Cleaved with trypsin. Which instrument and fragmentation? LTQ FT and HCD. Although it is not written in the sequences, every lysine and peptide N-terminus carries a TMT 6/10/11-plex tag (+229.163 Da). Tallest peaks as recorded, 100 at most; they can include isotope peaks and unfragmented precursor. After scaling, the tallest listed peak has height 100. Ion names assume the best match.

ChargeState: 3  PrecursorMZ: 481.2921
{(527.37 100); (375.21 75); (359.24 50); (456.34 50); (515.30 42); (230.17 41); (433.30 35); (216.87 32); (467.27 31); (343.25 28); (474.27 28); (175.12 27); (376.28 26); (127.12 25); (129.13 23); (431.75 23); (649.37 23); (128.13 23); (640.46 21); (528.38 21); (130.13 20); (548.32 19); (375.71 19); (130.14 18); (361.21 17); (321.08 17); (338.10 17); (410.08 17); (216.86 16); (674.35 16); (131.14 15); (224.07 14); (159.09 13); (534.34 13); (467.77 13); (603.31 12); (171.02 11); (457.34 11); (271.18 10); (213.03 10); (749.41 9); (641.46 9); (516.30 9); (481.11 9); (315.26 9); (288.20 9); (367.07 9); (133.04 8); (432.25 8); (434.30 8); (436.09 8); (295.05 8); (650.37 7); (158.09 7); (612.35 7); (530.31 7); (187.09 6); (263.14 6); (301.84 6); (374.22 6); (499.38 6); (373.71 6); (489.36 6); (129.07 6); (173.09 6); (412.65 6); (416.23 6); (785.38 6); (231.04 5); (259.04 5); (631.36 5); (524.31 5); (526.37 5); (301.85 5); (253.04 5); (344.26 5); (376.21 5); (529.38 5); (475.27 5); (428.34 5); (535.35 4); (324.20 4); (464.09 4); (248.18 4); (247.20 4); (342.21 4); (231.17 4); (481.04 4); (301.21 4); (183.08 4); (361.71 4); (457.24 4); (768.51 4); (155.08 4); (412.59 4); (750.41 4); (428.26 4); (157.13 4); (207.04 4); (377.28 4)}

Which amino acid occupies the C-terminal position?
Arginine [R].

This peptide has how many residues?
Its length is 11 residues.

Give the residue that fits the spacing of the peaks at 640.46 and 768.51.
Here the gap is 128.05, a match for glutamine (Q) with its residue mass of 128.06.

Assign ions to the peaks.
- 175.12: y1 +R
- 288.20: y2 +L
- 359.24: y3 +A
- 474.27: y4 +N[+0.9840]
- 603.31: y5 +E
- 674.35: y6 +A
- 343.25: b1 +L
- 456.34: b2 +L
- 527.37: b3 +A
- 640.46: b4 +L
- 768.51: b5 +Q
- 158.09: y1-17
- 271.18: y2-17
- 342.21: y3-17
- 457.24: y4-17
- 785.38: y7-17
- 315.26: a1
- 428.34: a2
- 499.38: a3
- 230.17: intact tag
- 127.12: reporter ion
- 128.13: reporter ion
- 129.13: reporter ion
- 130.13: reporter ion
- 130.14: reporter ion
- 131.14: reporter ion
- 231.17: intact tag 13C
- 344.26: b1 13C
- 457.34: b2 13C
- 475.27: y4 13C
- 528.38: b3 13C
- 529.38: b3 13C2
- 641.46: b4 13C

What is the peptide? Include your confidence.
LLALQAEN[+0.9840]ALR
Chance of being right: 0.99

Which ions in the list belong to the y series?
y1, y2, y3, y4, y5 and y6.